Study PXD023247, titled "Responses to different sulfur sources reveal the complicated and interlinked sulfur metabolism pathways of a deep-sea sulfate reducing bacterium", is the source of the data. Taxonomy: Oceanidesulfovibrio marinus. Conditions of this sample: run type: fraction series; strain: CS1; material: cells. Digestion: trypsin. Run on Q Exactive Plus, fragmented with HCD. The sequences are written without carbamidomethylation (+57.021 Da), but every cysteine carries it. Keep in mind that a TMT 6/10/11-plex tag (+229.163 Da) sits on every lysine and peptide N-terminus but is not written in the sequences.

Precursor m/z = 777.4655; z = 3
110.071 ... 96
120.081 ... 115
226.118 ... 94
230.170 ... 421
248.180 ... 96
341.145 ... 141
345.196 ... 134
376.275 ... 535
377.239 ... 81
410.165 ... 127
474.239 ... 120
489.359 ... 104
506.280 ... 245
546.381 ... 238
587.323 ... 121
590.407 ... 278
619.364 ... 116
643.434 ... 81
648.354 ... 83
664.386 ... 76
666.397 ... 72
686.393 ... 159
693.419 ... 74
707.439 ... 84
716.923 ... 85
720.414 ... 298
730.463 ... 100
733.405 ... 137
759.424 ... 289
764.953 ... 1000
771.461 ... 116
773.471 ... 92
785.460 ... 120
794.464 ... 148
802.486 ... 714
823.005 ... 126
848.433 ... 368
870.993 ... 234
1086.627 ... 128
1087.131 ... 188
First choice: DELVVLTGKDPDTLK - secure, 99%
Formula: C96[13C]12H183N20[15N]3O32
Theoretical neutral mass: 2329.3713 Da
Precursor mass error: +1.4 ppm
Share of listed intensity explained: 58%
Bond coverage: 12 of 14
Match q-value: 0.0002
Measured neutral mass: 2329.375 Da
Fragment ions: intact tag (230.170); b1+ (345.196); y1+ (376.275); b2+ (474.239); y2+ (489.359); b3+ (587.323); y3+ (590.407); y8++ (666.397); b4+ (686.393); b9++ (707.439); y9++ (716.923); b10++ (764.953); parent-H2O+++ (771.461); y10++ (773.471); b5+ (785.460); y5+ (802.486); y11++ (823.005); b12++ (870.993)